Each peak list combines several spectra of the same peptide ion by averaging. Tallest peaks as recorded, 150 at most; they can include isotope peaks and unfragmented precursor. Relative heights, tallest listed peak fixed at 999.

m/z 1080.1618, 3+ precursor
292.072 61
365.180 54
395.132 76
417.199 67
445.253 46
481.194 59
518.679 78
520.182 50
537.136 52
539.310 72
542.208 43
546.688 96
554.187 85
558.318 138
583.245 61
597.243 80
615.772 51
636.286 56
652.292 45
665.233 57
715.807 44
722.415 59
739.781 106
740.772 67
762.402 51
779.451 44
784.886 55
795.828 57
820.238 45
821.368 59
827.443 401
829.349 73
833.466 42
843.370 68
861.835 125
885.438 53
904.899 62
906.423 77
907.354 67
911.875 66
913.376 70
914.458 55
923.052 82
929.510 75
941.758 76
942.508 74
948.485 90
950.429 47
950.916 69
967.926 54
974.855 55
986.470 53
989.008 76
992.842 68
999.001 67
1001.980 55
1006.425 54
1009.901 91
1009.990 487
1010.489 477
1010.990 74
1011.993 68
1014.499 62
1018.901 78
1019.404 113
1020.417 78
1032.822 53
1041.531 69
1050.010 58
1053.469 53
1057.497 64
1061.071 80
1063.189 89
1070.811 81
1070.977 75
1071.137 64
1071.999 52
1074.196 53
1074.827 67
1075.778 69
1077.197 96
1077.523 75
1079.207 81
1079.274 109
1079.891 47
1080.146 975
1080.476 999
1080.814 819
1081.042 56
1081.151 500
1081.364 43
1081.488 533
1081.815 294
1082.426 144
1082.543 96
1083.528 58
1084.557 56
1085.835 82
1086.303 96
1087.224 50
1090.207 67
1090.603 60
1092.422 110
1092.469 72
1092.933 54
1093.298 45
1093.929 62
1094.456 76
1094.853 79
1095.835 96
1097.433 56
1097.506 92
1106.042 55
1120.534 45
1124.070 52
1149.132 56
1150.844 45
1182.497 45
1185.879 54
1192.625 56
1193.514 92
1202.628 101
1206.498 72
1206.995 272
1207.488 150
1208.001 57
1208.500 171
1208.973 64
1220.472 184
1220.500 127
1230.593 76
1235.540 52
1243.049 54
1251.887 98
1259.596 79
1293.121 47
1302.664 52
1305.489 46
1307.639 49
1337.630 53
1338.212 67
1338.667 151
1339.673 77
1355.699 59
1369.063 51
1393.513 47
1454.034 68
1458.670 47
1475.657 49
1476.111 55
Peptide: M(+15.99)DNC(+57.02)KPC(+57.02)GGAIPLC(+57.02)MVSEFDLPLDLVDR (0.90)
Modified residues: oxidation on M1, carbamidomethylation on C4, carbamidomethylation on C7 and carbamidomethylation on C14 | Calculated mass: 3237.4637 Da | Share of listed intensity explained: 39% | Cleavages seen: 11 of 27 | Order not shown by the fragments: M1-C4, P6-G9, P12-L13, M15-E18, D20-L21, P22-D24, L25-R28
Fragment matches: 827.443 [y7+] | 1202.628 [y10+] | 904.899 [y15++] | 1009.990 [y17++] | 537.136 [b4+] | 665.233 [b5+] | 518.679 [b9++] | 554.187 [b10++] | 1220.472 [b11+] | 715.807 [b13++] | 795.828 [b14++] | 1018.901 [b18++] | 1092.469 [b19++] | 1206.498 [b21++] | 1369.063 [b24++] | 1057.497 [y18-H2O++] | 1230.593 [y22-NH3++] | 1009.901 [b18-H2O++] | 1080.146 [p+++] | 1010.489 [y17++ iso1] | 1010.990 [y17++ iso2] | 1019.404 [b18++ iso1] | 1080.476 [p+++ iso1] | 1080.814 [p+++ iso2] | 1081.151 [p+++ iso3]

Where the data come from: The sample analysed here came from Zea mays. Which fragmentation method? CID.